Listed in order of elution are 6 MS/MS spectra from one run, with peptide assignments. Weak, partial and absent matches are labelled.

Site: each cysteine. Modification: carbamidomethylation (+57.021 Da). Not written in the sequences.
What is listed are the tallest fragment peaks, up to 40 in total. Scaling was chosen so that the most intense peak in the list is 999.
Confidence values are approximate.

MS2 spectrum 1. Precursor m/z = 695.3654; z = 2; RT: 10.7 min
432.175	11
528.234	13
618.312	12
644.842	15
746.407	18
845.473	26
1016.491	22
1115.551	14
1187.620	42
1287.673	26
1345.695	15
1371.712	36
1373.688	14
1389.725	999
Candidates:
* TTNDIVKDEVQK [strong, 90%]
Mods: none | Residues whose order the peaks leave open: N3-D4, D8-E9, Q11-K12
Matched peaks: b4 = 432.175; b5-NH3 = 528.234; y5 = 618.312; y11 2+ = 644.842; y6 = 746.407; y7 = 845.473; b9 = 1016.491; b10 = 1115.551; y10 = 1187.620; prec = 1389.725

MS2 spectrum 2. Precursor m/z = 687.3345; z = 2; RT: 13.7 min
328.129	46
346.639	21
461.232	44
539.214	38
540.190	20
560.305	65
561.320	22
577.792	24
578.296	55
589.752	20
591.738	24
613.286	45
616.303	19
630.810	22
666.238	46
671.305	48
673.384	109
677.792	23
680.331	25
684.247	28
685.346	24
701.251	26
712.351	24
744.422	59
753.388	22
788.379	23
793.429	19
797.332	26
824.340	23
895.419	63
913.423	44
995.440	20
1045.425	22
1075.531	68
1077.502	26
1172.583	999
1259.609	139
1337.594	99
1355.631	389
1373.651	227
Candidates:
* NSPDDTALVAENK [very strong, 99%]
Mods: none | Residues whose order the peaks leave open: D4-T6, A10-K13
Matched peaks: y4 = 461.232; y5 = 560.305; y11-H2O 2+ = 577.792; y6 = 673.384; b7-NH3 = 684.247; y7 = 744.422; b8-NH3 = 797.332; b9-H2O = 895.419; b9 = 913.423; y10 = 1075.531; y11 = 1172.583; y12 = 1259.609; prec = 1373.651

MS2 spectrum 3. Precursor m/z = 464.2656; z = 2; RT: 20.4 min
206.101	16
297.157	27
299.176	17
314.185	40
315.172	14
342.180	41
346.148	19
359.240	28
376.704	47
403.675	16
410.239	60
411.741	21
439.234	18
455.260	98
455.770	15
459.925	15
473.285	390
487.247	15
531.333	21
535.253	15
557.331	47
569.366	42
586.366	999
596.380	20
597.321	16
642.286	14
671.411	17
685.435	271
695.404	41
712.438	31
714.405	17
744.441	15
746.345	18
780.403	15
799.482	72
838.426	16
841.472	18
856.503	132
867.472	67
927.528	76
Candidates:
* AGNVLNALR [strong, 90%]
Mods: none | Residues whose order the peaks leave open: A7-R9
Matched peaks: a4 = 314.185; b4 = 342.180; y3 = 359.240; b5 = 455.260; y4 = 473.285; y5 = 586.366; y6 = 685.435; y7 = 799.482; y8 = 856.503

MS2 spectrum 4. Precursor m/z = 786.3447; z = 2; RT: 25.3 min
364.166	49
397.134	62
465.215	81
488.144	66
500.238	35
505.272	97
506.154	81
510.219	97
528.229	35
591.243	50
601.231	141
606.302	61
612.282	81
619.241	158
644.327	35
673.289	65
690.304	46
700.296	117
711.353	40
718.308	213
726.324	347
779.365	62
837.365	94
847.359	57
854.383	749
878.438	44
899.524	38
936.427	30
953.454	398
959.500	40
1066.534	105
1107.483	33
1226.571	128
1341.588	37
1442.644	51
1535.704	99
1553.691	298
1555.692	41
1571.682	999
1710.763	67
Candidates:
* ETDCLVQNFTGCK [very strong, 99%]
Mods: only the fixed ones | Residues whose order the peaks leave open: G11-K13
Matched peaks: y3 = 364.166; y4 = 465.215; b4-H2O = 488.144; b4 = 506.154; a5 = 591.243; b5-H2O = 601.231; y5 = 612.282; b5 = 619.241; b6-H2O = 700.296; b6 = 718.308; y6 = 726.324; y7-NH3 = 837.365; y7 = 854.383; y8-NH3 = 936.427; y8 = 953.454; y9 = 1066.534; b9 = 1107.483; y10 = 1226.571; y11 = 1341.588; y12 = 1442.644; prec = 1571.682

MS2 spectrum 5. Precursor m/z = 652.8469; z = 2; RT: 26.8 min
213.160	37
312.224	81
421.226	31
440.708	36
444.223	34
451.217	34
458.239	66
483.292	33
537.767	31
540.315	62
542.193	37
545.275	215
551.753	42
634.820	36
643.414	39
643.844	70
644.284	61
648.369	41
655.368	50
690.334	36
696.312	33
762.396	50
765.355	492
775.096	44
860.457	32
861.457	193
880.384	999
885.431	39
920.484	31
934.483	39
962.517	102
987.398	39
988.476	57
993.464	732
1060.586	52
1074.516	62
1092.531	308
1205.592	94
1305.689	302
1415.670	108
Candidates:
* VLVIDGYSPEGR [very strong, 99%]
Mods: none | Protein match: Glutamine amidotransferase domain-containing protein (L914_13483, W2GEL4) | Residues whose order the peaks leave open: G6-Y7, P9-R12
Matched peaks: b2 = 213.160; b3 = 312.224; y4 = 458.239; y10-H2O 2+ = 537.767; y5 = 545.275; prec-H2O 2+ = 643.844; y6-H2O = 690.334; y7 = 765.355; y8 = 880.384; y9 = 993.464; y10-H2O = 1074.516; y10 = 1092.531; y11 = 1205.592

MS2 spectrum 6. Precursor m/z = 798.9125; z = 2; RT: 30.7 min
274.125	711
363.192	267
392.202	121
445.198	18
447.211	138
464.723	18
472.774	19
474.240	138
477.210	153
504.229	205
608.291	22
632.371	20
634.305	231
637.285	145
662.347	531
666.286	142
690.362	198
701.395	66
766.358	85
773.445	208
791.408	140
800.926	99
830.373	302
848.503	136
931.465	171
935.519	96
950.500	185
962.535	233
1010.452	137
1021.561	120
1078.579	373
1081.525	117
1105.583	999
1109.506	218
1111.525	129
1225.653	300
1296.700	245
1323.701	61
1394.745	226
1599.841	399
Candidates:
* MAAAFGSNPYVIVEK [moderate, 80%]
* none of these [very weak, 20%]
Matched peaks: b3 = 274.125; internal NPYV = 474.240; y12 2+ = 662.347; internal PYVIVE = 701.395; b10 = 1010.452; a11 = 1081.525; y10 = 1105.583; b11 = 1109.506; y12 = 1323.701; y13 = 1394.745

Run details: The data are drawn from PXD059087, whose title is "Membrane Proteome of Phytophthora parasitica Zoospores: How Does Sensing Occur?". Sample species: Phytophthora nicotianae. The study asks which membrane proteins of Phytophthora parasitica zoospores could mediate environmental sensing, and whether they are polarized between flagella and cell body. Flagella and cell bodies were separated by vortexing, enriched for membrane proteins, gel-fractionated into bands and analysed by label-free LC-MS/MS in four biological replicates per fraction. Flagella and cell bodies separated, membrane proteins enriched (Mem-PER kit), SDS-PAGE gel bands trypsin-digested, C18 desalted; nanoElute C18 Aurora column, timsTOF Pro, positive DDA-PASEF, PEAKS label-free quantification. Experimental condition: material: zoospore cell body membrane fraction; time: zoospore stage; medium: V8 liquid medium, then 2% water agar for 7 days, zoospores released in water; extract: membrane-enriched (Mem-PER), SDS-PAGE gel band in-gel tryptic digest. Digestion protease: trypsin. Data were collected on timsTOF Pro.